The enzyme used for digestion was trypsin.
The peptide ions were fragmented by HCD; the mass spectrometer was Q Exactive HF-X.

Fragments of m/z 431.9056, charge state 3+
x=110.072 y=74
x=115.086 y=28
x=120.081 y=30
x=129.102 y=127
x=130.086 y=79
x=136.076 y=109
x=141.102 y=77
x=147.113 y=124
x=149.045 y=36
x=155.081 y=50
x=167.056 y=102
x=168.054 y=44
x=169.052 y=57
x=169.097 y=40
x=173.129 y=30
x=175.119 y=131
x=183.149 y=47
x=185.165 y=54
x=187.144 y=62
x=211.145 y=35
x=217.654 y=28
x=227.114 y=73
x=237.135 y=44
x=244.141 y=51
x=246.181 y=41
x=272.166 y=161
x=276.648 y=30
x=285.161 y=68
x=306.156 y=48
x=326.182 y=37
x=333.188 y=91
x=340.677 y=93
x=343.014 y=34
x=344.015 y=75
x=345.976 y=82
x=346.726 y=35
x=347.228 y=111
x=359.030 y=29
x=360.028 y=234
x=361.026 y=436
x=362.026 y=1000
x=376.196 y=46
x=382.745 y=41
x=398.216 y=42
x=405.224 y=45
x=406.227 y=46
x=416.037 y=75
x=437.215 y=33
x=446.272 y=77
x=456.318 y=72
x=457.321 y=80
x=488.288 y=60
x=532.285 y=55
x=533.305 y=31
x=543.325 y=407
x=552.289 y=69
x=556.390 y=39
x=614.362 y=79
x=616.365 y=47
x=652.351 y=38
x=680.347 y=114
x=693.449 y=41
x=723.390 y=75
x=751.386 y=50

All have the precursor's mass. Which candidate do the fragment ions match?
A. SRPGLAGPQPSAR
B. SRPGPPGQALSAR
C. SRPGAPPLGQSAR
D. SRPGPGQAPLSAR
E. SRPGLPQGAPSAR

D
Matched ions (b and y): 4 for A, 5 for B, 4 for C, 14 for D and 4 for E.

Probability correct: 0.99
Ions assigned: 175.119 [y1+], 333.188 [y3+], 446.272 [y4+], 543.325 [y5+], 272.166 [y5++], 614.362 [y6+], 244.141 [b2+], 398.216 [b4+], 552.289 [b6+], 276.648 [b6++], 680.347 [b7+], 340.677 [b7++], 751.386 [b8+], 376.196 [b8++], 227.114 [b2-NH3+], 652.351 [a7+], 723.390 [a8+], 437.215 [internal-PGPGQ]